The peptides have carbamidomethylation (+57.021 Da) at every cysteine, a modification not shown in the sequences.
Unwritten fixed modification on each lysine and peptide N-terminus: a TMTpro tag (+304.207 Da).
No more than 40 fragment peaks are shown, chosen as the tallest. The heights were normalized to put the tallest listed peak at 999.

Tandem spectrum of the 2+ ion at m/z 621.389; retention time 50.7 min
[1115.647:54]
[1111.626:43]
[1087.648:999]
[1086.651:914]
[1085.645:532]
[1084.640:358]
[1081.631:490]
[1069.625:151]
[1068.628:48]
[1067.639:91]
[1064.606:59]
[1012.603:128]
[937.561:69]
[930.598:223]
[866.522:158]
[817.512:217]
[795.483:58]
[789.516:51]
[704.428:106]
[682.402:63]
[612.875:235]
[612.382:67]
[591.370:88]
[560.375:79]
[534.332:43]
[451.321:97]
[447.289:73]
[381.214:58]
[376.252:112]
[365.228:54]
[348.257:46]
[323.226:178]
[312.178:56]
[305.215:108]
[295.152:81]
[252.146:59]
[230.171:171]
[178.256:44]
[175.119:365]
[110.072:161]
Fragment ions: [(110.072, "imm H"), (175.119, "y1"), (295.152, "y2-NH3"), (305.215, "intact tag"), (312.178, "y2"), (348.257, "a1"), (376.252, "b1"), (447.289, "b2"), (534.332, "b8²⁺"), (560.375, "b3"), (612.382, "prec-H2O²⁺"), (612.875, "prec-NH3²⁺"), (682.402, "y6"), (704.428, "b5"), (789.516, "a6"), (795.483, "y7"), (817.512, "b6"), (866.522, "y8"), (930.598, "b7")]
Shortlist:
* AALSGLLHR [very high]
Mods: only the fixed ones
Elemental formula: C49[13C]7H97N15[15N]2O14
Calculated monoisotopic mass: 1240.7576 Da
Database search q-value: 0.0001
Species: Mus musculus
Order taken from the database: S4-G5

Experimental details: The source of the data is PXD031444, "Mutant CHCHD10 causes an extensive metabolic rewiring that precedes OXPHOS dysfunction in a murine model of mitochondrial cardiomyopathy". The origin of the sample is Mus musculus. The sample: material: heart. Proteolytic enzyme: trypsin. These are HCD spectra acquired on Orbitrap Fusion Lumos.